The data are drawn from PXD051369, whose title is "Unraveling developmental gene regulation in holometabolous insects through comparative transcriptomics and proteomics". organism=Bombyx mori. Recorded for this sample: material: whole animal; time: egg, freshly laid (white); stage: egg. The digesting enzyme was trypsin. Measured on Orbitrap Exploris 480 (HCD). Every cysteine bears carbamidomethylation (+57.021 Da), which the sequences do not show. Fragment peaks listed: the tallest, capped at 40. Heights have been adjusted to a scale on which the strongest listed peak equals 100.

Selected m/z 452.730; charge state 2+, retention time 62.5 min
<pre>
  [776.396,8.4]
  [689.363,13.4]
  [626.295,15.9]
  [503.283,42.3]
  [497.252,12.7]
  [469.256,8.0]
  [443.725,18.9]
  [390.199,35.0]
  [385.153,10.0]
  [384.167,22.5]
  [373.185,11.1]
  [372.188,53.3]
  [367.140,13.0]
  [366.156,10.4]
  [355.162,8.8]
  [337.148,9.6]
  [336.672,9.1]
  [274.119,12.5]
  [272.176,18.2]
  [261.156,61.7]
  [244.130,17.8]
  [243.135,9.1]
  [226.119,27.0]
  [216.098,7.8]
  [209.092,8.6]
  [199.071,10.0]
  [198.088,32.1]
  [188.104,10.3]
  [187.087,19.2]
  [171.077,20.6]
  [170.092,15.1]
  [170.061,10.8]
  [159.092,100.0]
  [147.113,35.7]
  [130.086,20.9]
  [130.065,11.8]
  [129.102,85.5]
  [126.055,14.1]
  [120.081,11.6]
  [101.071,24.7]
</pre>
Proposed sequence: QSWIENK
Probability correct: 0.99
PTMs: none
Formula: C40H61N11O13
Share of listed intensity explained: 75%
Peptide ends: one end was not made by the enzyme
Order not shown by the fragments: none
Peak identities:
159.092,Imm-W
129.102,y1-H2O
261.156,y2
372.188,y3-H2O
503.283,y4
147.113,y1
390.199,y3
198.088,b2-H2O
101.071,a1
384.167,b3-H2O
130.086,y1-NH3
443.725,prec-H2O²⁺
244.130,y2-NH3
626.295,b5-H2O
689.363,y5
497.252,b4-H2O
274.119,int. SW
188.104,a2
199.071,b2-NH3
385.153,b3-NH3
336.672,y5-NH3²⁺
243.135,int. IE
776.396,y6
216.098,b2